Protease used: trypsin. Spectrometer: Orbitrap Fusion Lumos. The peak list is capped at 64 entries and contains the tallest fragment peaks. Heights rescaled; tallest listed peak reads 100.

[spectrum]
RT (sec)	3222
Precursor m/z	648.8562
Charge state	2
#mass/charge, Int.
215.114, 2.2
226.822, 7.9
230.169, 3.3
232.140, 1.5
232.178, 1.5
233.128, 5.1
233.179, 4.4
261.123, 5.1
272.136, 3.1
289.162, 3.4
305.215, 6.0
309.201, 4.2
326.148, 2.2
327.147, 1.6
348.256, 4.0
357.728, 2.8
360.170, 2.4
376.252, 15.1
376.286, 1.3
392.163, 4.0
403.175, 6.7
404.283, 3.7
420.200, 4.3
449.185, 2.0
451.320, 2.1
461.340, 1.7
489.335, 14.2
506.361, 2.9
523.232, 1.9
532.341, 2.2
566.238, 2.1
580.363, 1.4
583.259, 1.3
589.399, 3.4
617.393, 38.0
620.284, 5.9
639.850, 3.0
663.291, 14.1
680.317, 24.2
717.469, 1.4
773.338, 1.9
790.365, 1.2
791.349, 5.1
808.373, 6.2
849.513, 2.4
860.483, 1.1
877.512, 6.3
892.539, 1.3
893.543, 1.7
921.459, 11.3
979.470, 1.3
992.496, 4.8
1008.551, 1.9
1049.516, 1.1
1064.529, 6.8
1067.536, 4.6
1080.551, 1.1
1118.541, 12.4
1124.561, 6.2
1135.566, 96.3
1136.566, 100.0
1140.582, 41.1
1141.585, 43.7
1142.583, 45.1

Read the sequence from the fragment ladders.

Precursor m/z 648.8562, charge 2+, neutral mass 1295.698 Da.

y series, read from the C-terminus, beginning at water plus a proton (19.018):
y2 232.140: +213.122 = a gap consistent with G + R, or N + V
y3 289.162: +57.022 = G
y4 420.200: +131.038 = M
y5 583.259: +163.059 = Y
y6 680.317: +97.058 = P
y7 808.373: +128.056 = Q
y8 921.459: +113.086 = L/I
Gap from the last y ion to MH+: 375.25 = A with the terminal +304.21

The b ions, taken from the N-terminus, build up from a proton (1.007):
b1 376.252: +375.245 = A with the terminal +304.21
b2 489.335: +113.083 = L/I
b3 617.393: +128.058 = Q
b5 877.512: +260.119 = a gap consistent with L/I + M(+15.99), or P + Y
b6 1008.551: +131.039 = M
From: last b ion; to: whole peptide (MH+ - H2O); difference: 270.14 = a gap consistent with N + R

These steps get as far as [TMTpro]-ALQPYMG<gap 213.122>, leaving the gaps open. Each L may be isoleucine.

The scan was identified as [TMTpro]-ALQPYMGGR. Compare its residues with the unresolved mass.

213.122: GR, 213.123 by calculation
Whole peptide: calculated 1295.698 Da, measured 1295.698.

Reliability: almost certain
Explained peaks: 232.140 -> y2, 289.162 -> y3, 420.200 -> y4, 583.259 -> y5, 680.317 -> y6, 808.373 -> y7, 921.459 -> y8, 376.252 -> b1, 489.335 -> b2, 617.393 -> b3, 877.512 -> b5, 1008.551 -> b6, 215.114 -> y2-NH3, 272.136 -> y3-NH3, 403.175 -> y4-NH3, 566.238 -> y5-NH3, 663.291 -> y6-NH3, 791.349 -> y7-NH3, 860.483 -> b5-NH3, 348.256 -> a1, 461.340 -> a2, 589.399 -> a3, 849.513 -> a5, 639.850 -> p-H2O++, 392.163 -> int. PYM, 449.185 -> int. PYMG, 305.215 -> intact tag